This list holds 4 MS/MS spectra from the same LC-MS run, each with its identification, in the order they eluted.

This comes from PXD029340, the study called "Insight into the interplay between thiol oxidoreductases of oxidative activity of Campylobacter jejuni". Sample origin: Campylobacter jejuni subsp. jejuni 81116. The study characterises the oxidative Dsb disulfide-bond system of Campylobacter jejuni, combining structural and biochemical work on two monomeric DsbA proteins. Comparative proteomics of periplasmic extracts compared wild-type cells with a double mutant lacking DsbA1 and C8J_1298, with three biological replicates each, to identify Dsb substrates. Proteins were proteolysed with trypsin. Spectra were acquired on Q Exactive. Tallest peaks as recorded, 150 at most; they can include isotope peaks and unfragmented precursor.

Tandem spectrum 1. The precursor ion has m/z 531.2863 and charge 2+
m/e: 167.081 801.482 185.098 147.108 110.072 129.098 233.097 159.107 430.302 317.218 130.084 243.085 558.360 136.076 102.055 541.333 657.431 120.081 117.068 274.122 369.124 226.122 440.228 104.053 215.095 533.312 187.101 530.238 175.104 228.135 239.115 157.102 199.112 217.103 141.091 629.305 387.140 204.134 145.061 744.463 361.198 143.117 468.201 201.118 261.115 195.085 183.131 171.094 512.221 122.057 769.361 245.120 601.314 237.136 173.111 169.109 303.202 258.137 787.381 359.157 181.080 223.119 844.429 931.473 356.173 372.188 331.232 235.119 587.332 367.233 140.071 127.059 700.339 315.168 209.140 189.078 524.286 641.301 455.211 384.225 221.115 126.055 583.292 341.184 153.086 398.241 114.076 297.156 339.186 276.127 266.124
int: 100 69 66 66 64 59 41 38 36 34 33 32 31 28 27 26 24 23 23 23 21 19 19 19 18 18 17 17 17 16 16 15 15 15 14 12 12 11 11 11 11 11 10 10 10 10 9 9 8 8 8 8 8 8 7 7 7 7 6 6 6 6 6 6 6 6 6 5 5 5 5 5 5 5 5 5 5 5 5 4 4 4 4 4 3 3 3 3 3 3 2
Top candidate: EMGSVQLGIK
Estimated probability: 99%
Share of listed intensity explained: 25% | Bonds covered: 6 of 9 | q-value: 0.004
Fragment ions: a1 = 102.06; immonium M = 104.05; y1-NH3 = 130.08; a2 = 233.10; internal-SVQ-H2O = 297.16; internal-SVQ = 315.17; y3 = 317.22; internal-GSVQ = 372.19; internal-VQLG = 398.24; y4 = 430.30; y5-NH3 = 541.33; y5 = 558.36; y6 = 657.43; y7 = 744.46; y8 = 801.48

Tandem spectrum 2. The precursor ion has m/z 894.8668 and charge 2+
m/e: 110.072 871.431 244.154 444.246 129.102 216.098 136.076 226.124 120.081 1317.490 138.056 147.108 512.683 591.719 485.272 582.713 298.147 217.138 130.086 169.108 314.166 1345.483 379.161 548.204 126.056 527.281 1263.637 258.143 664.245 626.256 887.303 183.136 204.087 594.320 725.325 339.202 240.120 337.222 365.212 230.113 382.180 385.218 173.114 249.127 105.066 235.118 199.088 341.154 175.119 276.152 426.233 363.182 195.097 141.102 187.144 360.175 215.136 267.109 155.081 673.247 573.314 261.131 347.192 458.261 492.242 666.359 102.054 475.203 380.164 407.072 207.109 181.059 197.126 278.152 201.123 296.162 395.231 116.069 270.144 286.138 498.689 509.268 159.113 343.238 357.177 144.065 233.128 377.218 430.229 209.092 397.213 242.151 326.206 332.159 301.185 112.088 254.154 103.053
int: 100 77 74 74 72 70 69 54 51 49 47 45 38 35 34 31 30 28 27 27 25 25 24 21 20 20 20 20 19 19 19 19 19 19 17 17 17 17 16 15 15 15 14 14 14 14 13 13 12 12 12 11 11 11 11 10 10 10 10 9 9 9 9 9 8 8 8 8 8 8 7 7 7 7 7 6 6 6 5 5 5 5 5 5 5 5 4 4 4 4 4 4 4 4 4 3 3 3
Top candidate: RLDC(mmts)C(mmts)GFHASYPAEK
Estimated probability: 98%
Share of listed intensity explained: 38% | Bonds covered: 8 of 14 | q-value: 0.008
Fragment ions: immonium E = 102.05; immonium H = 110.07; immonium R-NH3 = 112.09; immonium F = 120.08; y1-H2O = 129.10; y1-NH3 = 130.09; immonium Y = 136.08; y2-H2O = 258.14; y2 = 276.15; internal-YPA = 332.16; y3 = 347.19; b3 = 385.22; y4-H2O = 426.23; y4 = 444.25; b8 2+ = 512.68; b9 2+ = 548.20; b10-H2O 2+ = 582.71; b10 2+ = 591.72; b11-H2O 2+ = 664.25; b11 2+ = 673.25; b7 = 887.30; a11 = 1317.49; b11 = 1345.48

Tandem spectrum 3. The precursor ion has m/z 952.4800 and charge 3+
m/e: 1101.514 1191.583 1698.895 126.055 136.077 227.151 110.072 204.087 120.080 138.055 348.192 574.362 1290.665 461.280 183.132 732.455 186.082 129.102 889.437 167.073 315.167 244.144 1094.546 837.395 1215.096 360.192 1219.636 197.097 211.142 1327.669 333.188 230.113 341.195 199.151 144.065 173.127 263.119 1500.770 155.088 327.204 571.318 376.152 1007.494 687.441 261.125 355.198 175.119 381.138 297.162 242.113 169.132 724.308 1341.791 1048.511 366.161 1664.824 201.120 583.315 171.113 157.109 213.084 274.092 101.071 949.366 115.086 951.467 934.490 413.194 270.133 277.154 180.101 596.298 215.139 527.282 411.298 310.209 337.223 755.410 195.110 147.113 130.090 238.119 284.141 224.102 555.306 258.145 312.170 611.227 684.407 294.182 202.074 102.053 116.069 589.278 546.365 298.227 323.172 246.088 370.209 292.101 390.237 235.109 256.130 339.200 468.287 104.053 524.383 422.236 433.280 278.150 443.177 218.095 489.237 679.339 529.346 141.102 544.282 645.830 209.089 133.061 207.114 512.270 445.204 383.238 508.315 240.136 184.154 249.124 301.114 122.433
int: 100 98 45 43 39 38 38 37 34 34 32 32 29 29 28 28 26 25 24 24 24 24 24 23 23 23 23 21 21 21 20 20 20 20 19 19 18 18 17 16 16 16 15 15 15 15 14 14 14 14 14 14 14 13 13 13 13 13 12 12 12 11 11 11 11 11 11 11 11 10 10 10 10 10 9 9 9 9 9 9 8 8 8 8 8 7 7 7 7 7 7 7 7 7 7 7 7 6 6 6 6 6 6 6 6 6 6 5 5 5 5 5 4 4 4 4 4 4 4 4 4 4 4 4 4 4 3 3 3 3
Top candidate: LSNMEAVQFHPTPIVPSGILLTEGC(mmts)R
Estimated probability: 99%
Share of listed intensity explained: 28% | Bonds covered: 13 of 25 | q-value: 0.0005
Fragment ions: immonium Q = 101.07; immonium E = 102.05; immonium M = 104.05; immonium H = 110.07; immonium F = 120.08; y1-H2O = 157.11; a2 = 173.13; y1 = 175.12; b2 = 201.12; internal-PSG-H2O = 224.10; internal-SGI-H2O = 240.14; internal-PSG = 242.11; internal-SGI = 258.15; b3 = 315.17; internal-PSGI = 355.20; y3 = 381.14; internal-QFH = 413.19; internal-PTPIV = 508.32; y11 2+ = 596.30; y5 = 611.23; y12 2+ = 645.83; y6 = 724.31; y7 = 837.40; y9 = 1007.49; y10 = 1094.55; y11 = 1191.58; y12 = 1290.67; y14 = 1500.77; b15 = 1664.82; y16 = 1698.90
Probably mixed in: LLIYAILPDGEVVGDSAR (2+, m/z 951.02): y3 = 333.19; b5 = 574.36; b6 = 687.44; y9 = 889.44; y11 = 1101.51

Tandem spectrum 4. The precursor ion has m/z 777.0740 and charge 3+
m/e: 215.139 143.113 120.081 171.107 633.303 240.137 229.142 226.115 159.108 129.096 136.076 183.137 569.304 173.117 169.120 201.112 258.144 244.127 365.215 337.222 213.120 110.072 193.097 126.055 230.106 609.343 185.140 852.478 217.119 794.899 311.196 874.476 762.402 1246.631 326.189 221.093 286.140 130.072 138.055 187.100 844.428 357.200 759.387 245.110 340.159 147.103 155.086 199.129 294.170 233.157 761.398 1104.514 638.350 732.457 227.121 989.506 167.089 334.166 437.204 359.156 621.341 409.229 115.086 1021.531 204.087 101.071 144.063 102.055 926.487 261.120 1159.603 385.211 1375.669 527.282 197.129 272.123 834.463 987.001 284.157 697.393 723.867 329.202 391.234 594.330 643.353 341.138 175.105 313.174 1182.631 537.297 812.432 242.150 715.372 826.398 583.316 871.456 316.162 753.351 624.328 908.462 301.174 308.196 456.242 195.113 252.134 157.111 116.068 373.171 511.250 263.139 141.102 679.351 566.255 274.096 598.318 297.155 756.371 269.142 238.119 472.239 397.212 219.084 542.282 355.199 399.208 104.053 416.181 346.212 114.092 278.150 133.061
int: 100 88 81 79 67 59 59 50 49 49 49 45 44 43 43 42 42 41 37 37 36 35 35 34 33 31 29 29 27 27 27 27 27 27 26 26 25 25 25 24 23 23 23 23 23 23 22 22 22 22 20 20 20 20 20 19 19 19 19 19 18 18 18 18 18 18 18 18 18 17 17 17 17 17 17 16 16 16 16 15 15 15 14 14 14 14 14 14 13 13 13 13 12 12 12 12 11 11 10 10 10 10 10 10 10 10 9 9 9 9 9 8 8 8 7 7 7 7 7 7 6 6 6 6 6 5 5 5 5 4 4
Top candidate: GLSVGDIVAAAESGLDIKPGNAM(ox)K
Estimated probability: 98%
Share of listed intensity explained: 18% | Bonds covered: 13 of 23 | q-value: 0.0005
Fragment ions: immonium E = 102.06; immonium M = 104.05; b3-H2O = 240.14; b3 = 258.14; b6-H2O = 511.25; y6-CH4SO = 569.30; b7-H2O = 624.33; y6 = 633.30; y13-H2O 2+ = 679.35; y7-CH4SO = 697.39; y14 2+ = 723.87; y15 2+ = 759.39; y7 = 761.40; y16 2+ = 794.90; b9 = 812.43; y17 2+ = 844.43; y8 = 874.48; y20 2+ = 987.00; y9 = 989.51; y11 = 1159.60; y12 = 1246.63; y13 = 1375.67